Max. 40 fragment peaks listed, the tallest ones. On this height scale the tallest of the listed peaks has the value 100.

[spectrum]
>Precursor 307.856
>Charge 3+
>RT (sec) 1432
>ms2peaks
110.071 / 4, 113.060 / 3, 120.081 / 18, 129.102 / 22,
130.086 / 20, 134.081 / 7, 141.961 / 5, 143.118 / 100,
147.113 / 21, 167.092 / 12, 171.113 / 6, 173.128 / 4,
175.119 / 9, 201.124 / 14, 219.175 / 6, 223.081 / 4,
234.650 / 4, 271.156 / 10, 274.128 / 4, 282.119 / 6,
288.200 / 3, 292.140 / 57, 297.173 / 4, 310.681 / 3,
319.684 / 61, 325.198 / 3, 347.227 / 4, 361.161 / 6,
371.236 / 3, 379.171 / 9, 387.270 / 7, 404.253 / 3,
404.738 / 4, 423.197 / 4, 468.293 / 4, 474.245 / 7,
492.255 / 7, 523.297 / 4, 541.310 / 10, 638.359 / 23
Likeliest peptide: IGLPH[+57.0215]SIK
Match confidence: 0.75
Alternatives: other (0.25)
Precursor neutral mass: 920.546 Da
Peak assignments: imm H = 110.071, y_1-H2O = 129.102, y_1-NH3 = 130.086, a_2 = 143.118, y_1 = 147.113, b_2 = 171.113, int. SI-CO = 173.128, int. SI = 201.124, y_4^2 = 271.156, int. H[+57.0215]S = 282.119, int. PH[+57.0215] = 292.140, y_5-H2O^2 = 310.681, y_5^2 = 319.684, y_3 = 347.227, int. PH[+57.0215]S-H2O = 361.161, int. PH[+57.0215]S = 379.171, y_7^2 = 404.738, int. LPH[+57.0215]S = 492.255, y_4-H2O = 523.297, y_4 = 541.310, y_5 = 638.359

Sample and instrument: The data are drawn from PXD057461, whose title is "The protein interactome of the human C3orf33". The sample material stems from Homo sapiens. Sample conditions: strain: U2OS; material: cells; genotype: stable expression of 3xFlag-tagged C3orf33; treatment: anti-Flag affinity purification; medium: DMEM high glucose with 10% FBS; extract: anti-Flag bead eluate (3xFlag peptide competition). Digestion enzyme: trypsin. Spectrometer: Q Exactive.